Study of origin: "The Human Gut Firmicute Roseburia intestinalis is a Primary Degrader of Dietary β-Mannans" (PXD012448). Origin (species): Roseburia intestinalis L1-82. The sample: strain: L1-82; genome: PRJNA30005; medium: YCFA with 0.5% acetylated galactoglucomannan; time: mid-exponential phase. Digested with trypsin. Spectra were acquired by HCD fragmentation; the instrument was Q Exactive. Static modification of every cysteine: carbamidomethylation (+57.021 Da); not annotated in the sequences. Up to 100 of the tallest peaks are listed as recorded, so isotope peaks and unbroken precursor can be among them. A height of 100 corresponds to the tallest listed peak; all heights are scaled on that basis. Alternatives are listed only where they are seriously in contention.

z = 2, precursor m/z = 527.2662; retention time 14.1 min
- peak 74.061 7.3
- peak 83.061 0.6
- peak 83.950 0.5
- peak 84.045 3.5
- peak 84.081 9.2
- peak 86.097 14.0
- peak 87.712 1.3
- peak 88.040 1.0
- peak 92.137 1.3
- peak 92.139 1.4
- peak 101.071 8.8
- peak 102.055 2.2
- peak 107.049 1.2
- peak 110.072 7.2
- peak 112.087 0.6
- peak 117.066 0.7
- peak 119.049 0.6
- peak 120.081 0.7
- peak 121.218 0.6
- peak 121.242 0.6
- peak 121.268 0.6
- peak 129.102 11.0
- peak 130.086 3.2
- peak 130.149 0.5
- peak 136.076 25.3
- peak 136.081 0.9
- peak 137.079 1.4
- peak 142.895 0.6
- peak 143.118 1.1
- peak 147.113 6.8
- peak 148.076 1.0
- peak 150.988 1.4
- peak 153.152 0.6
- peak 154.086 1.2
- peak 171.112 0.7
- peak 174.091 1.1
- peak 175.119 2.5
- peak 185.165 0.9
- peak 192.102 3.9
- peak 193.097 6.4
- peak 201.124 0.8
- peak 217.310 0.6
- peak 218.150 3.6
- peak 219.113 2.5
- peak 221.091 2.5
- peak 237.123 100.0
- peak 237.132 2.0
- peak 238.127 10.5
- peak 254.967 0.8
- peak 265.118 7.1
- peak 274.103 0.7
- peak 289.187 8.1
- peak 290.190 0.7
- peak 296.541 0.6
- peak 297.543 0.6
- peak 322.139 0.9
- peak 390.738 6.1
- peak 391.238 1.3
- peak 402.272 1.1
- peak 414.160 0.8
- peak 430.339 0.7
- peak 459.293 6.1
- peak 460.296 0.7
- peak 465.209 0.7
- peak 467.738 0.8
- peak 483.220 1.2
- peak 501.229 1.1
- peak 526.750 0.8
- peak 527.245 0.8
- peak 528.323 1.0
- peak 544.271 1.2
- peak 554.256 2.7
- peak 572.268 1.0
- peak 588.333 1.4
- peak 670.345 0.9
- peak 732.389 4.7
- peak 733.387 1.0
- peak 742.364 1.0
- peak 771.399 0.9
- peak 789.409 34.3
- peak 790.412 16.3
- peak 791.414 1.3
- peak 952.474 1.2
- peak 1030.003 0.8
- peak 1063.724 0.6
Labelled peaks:
- 74.061: a1
- 84.045: immonium E-18
- 84.081: immonium K-17
- 86.097: immonium L/I
- 102.055: immonium E
- 129.102: y1-18
- 130.086: y1-17
- 136.076: immonium Y
- 137.079: immonium Y isotope
- 143.118: GL-28 internal
- 147.113: y1
- 171.112: GL internal
- 193.097: YG-28 internal
- 201.124: y2-17
- 218.150: y2
- 221.091: YG internal
- 237.123: a2
- 238.127: a2 isotope
- 265.118: b2
- 274.103: GSE internal
- 289.187: y3
- 290.190: y3 isotope
- 322.139: b3
- 402.272: y4
- 459.293: y5
- 460.296: y5 isotope
- 467.738: y10-18^2
- 588.333: y6
- 732.389: y8
- 733.387: y8 isotope
- 771.399: y9-18
- 789.409: y9
- 790.412: y9 isotope
- 791.414: y9 2nd isotope
- 952.474: y10
Likeliest peptide: TYGGSEGLAAK 0.99
PTMs: none | Molecular formula: C45H72N12O17 | Monoisotopic mass: 1052.5138 Da | Precursor error: +3.8 ppm | Bonds covered: 9 of 10 | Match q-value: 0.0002 | Observed mass: 1052.518 Da